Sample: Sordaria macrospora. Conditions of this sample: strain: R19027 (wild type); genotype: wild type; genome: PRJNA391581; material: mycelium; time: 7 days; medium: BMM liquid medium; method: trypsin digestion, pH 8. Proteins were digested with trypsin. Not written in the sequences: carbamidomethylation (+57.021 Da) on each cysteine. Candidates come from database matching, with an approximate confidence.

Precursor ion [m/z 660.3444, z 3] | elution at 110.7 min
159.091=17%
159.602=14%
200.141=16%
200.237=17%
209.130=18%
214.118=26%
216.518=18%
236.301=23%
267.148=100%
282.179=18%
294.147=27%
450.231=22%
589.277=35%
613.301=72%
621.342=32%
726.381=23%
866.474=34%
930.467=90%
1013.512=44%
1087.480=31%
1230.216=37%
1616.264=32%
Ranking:
1. FFVNIPAIM[+15.9949]GFLYGVM[+15.9949]K	90%
Molecular formula: C96H143N19O22S2
Explained intensity: 65%
From protein: Phosphatidylinositol transfer protein SFH5 (SMACR_03640, A0A8S8ZAY3)
Position in protein: 288-304
Precursor neutral mass: 1978.011 Da
Order not fixed by the main ion series: F1-I5, P6-M9, G10-F11, G14-V15, M16-K17
Assignments: [(214.118, "internal VN"), (267.148, "a(2)"), (282.179, "internal IPA"), (294.147, "y(2)"), (450.231, "y(4)"), (613.301, "y(5)"), (621.342, "b(5)"), (726.381, "y(6)"), (866.474, "y(8)-CH4SO"), (930.467, "y(8)"), (1013.512, "y(9)-CH4SO")]